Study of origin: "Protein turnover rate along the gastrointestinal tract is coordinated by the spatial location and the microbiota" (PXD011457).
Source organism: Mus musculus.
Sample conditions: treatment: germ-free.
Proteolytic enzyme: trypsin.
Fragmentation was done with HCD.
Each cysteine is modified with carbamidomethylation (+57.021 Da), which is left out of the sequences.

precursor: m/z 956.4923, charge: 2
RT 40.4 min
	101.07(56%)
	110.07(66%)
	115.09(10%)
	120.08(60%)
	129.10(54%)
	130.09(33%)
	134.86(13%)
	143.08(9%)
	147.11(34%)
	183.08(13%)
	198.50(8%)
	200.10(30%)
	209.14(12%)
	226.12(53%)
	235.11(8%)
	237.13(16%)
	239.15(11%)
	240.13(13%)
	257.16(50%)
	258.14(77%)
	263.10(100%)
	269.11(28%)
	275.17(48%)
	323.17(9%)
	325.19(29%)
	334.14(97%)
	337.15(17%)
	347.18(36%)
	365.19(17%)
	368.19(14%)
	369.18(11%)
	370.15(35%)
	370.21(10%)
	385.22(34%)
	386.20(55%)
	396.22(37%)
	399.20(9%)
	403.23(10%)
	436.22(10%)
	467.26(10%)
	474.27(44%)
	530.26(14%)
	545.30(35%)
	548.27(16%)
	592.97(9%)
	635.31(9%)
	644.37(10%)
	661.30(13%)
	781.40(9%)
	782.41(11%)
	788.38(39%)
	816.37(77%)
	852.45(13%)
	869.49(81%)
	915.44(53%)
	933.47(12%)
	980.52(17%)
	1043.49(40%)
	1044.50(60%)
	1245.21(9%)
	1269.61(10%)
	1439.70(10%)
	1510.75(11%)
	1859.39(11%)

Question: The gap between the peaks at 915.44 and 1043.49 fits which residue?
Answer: gap=128.05; residue=glutamine (Q); residue mass=128.06

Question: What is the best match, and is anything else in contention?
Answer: FDALTMHVQPQVAAQQK - 0.99

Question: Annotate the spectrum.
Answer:
263.10 → b(2)
334.14 → b(3)
869.49 → y(8)
258.14 → y(2)-17
816.37 → b(7)
110.07 → immonium H
120.08 → immonium F
101.07 → immonium Q
386.20 → y(3)-17
129.10 → y(1)-18
915.44 → b(8)
226.12 → internal QP
257.16 → y(2)-18
275.17 → y(2)
474.27 → y(4)
1043.49 → b(9)
788.38 → a(7)
396.22 → internal PQVA
370.15 → internal TMH
545.30 → y(5)
385.22 → y(3)-18
147.11 → y(1)
130.09 → y(1)-17
200.10 → internal AQ
325.19 → internal VQP
269.11 → internal MH
365.19 → internal HVQ
980.52 → y(9)-17
237.13 → internal HV
548.27 → b(5)
530.26 → b(5)-18
852.45 → y(8)-17
661.30 → b(6)-18
209.14 → internal HV-28
370.21 → internal QVAA
403.23 → y(3)
644.37 → y(6)
467.26 → internal PQVAA
115.09 → internal AA-28
143.08 → internal AA
235.11 → a(2)

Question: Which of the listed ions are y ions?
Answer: y1, y2, y3, y4, y5, y6 and y8.

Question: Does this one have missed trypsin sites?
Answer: Missed cleavages: none.

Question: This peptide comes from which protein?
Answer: Villin-1 (Vil1, Q62468), residues 375 to 391.